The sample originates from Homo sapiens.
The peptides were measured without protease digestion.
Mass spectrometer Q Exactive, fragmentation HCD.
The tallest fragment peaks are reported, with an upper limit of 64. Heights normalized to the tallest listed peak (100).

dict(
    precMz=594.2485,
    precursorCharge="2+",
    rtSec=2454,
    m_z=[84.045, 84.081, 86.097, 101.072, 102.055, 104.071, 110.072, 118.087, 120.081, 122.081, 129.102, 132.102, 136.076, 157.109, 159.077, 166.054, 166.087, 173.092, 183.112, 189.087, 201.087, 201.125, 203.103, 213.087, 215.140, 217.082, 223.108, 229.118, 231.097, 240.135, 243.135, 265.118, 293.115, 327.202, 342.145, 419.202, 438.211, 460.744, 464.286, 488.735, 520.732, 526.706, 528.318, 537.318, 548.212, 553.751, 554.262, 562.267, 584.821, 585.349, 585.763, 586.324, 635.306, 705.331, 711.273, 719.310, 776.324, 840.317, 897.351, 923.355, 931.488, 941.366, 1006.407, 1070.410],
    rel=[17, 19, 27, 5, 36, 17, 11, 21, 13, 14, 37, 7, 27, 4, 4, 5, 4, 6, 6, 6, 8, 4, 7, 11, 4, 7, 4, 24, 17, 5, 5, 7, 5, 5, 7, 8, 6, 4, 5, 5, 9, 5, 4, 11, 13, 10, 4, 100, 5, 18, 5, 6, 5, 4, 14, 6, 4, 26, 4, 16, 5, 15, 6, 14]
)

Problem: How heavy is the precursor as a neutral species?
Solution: First m/z − 1.00728, then × 2: 1186.482 Da.

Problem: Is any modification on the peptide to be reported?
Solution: Yes, oxidation on M3.

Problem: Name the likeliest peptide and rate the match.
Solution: REM[Oxidation]DYETEV
Estimated probability: 99%

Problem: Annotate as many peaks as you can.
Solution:
* 84.05 = imm E-18
* 102.06 = imm E
* 118.09 = y1
* 136.08 = imm Y
* 229.12 = y2-18
* 526.71 = b8-18^2+
* 548.21 = b4
* 711.27 = b5
* 776.32 = b6-64
* 840.32 = b6
* 923.36 = b7-18
* 941.37 = b7
* 1006.41 = b8-64
* 1070.41 = b8

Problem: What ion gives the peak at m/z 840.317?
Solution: At m/z 840.317: b6, corresponding to the first 6 residues (REMDYE), charge 1+.